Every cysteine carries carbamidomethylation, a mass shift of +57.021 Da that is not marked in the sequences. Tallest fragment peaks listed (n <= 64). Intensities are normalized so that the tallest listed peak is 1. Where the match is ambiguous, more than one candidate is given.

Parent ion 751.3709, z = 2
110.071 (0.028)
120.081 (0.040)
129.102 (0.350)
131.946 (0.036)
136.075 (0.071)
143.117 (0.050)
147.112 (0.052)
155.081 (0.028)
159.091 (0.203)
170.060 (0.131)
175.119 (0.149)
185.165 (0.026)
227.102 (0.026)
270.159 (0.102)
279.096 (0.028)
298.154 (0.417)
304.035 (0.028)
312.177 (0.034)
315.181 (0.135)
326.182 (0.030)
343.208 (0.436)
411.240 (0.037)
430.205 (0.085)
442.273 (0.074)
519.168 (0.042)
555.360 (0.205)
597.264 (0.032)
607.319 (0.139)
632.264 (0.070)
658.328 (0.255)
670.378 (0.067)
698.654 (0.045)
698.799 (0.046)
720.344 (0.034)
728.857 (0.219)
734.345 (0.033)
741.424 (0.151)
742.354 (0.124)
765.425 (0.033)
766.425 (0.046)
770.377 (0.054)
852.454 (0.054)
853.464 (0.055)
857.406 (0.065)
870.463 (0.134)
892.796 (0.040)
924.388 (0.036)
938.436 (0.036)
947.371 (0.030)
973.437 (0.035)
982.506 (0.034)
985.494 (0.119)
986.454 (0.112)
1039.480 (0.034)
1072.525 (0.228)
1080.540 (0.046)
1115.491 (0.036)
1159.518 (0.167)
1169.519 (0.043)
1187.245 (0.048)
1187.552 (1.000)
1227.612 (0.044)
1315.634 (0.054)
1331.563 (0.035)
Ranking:
  WKDSDEADLVPAR 99%
Modified residues: none | Elemental formula: C65H100N18O23 | Mass error: +4.2 ppm | Matched intensity: 64% | Cleavages seen: 11 of 12
Matched peaks:
| m/z | ion |
|---|---|
| 175.119 | y1 |
| 343.208 | y3 |
| 442.273 | y4 |
| 555.360 | y5 |
| 670.378 | y6 |
| 741.424 | y7 |
| 870.463 | y8 |
| 985.494 | y9 |
| 1072.525 | y10 |
| 1187.552 | y11 |
| 1315.634 | y12 |
| 658.328 | y12(2+) |
| 315.181 | b2 |
| 430.205 | b3 |
| 632.264 | b5 |
| 947.371 | b8 |
| 1159.518 | b10 |
| 326.182 | y3-NH3 |
| 852.454 | y8-H2O |
| 298.154 | b2-NH3 |
| 742.354 | prec-H2O(2+) |
| 159.091 | immonium W |
| 853.464 | y8-H2O iso1 |

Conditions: Digestion protease: trypsin. These are HCD spectra acquired on Q Exactive HF.